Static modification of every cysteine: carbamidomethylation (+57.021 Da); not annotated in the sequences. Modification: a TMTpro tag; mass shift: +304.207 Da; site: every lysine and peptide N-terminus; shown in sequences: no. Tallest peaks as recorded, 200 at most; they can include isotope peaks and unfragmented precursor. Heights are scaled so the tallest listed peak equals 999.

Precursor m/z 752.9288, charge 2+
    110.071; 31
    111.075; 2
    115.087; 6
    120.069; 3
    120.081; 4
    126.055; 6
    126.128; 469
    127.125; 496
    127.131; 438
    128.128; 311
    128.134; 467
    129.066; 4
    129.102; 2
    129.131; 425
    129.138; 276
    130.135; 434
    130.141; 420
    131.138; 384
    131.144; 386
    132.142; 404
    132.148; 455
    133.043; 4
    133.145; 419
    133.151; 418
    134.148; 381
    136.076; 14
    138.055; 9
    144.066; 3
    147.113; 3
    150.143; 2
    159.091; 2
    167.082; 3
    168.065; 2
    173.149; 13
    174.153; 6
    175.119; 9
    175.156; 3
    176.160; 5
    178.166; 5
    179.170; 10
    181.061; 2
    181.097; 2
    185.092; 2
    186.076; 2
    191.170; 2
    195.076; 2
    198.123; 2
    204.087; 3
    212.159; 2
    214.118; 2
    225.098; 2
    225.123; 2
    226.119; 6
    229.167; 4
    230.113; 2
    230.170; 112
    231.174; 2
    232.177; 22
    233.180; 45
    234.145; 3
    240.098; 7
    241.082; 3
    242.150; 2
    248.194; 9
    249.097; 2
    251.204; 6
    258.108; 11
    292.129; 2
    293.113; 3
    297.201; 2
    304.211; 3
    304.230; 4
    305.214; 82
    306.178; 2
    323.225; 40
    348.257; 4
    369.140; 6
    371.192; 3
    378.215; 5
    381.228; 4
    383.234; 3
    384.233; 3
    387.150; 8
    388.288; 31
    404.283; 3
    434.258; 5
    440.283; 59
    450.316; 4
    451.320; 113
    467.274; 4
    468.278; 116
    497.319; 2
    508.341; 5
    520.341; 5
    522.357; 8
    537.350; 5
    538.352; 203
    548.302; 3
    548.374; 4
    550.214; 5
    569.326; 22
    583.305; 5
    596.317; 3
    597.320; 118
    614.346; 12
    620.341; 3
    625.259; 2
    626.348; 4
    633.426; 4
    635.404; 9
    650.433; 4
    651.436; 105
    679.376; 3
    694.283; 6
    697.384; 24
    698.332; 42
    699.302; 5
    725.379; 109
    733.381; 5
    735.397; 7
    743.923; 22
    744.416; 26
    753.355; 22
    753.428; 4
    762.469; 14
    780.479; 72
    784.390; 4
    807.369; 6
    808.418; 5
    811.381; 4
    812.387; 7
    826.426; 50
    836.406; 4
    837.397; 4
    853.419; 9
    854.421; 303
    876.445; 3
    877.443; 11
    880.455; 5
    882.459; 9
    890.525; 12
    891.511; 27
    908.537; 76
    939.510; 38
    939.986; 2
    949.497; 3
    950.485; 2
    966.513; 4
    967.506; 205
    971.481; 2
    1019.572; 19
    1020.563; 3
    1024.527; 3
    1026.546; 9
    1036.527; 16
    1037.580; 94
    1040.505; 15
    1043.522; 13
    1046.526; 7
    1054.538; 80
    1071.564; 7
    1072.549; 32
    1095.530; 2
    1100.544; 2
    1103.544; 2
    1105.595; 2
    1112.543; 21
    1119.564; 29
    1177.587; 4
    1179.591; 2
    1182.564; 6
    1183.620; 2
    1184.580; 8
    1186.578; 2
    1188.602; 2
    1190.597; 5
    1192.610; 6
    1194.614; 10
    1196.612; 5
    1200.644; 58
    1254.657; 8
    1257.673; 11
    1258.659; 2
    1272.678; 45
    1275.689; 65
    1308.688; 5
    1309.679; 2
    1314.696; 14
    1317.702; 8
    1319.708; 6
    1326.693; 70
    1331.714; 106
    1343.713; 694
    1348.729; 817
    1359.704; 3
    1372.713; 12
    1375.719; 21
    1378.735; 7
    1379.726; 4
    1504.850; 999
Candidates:
* YEQEISK, probability 99%
Formula: C55[13C]14H111N11[15N]4O21
Calculated mass: 1503.8430 Da
Mass error: +0.0 ppm
Explained intensity: 77%
Neutral mass: 1503.843 Da
Residues whose order the peaks leave open: none
Ions assigned: 126.128 = tag reporter, 127.125 = tag reporter, 127.131 = tag reporter, 128.128 = tag reporter, 128.134 = tag reporter, 129.131 = tag reporter, 129.138 = tag reporter, 130.135 = tag reporter, 130.141 = tag reporter, 131.138 = tag reporter, 131.144 = tag reporter, 132.142 = tag reporter, 132.148 = tag reporter, 133.145 = tag reporter, 133.151 = tag reporter, 134.148 = tag reporter, 136.076 = Imm-Y, 305.214 = intact tag, 369.140 = int. EQE-H2O, 371.192 = int. QEI, 387.150 = int. EQE, 440.283 = a1, 451.320 = y1, 468.278 = b1, 520.341 = y2-H2O, 538.352 = y2, 569.326 = a2, 597.320 = b2, 633.426 = y3-H2O, 651.436 = y3, 697.384 = a3, 725.379 = b3, 743.923 = precursor-H2O++, 744.416 = precursor-NH3++, 762.469 = y4-H2O, 780.479 = y4, 826.426 = a4, 836.406 = b4-H2O, 837.397 = b4-NH3, 854.421 = b4, 890.525 = y5-H2O, 891.511 = y5-NH3, 908.537 = y5, 939.510 = a5, 949.497 = b5-H2O, 950.485 = b5-NH3, 967.506 = b5, 1019.572 = y6-H2O, 1026.546 = a6, 1036.527 = b6-H2O, 1037.580 = y6, 1054.538 = b6, 1504.850 = precursor

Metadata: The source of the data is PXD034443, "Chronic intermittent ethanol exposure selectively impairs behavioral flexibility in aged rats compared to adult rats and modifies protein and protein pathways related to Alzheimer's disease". The specimen is from Rattus norvegicus. The sample: material: hippocampus; time: young adult (8 weeks old at start); tmt mix: ethanol gavage and water gavage rats; fraction: 20. Proteins were proteolysed with trypsin. What were the spectra measured on? Q Exactive HF.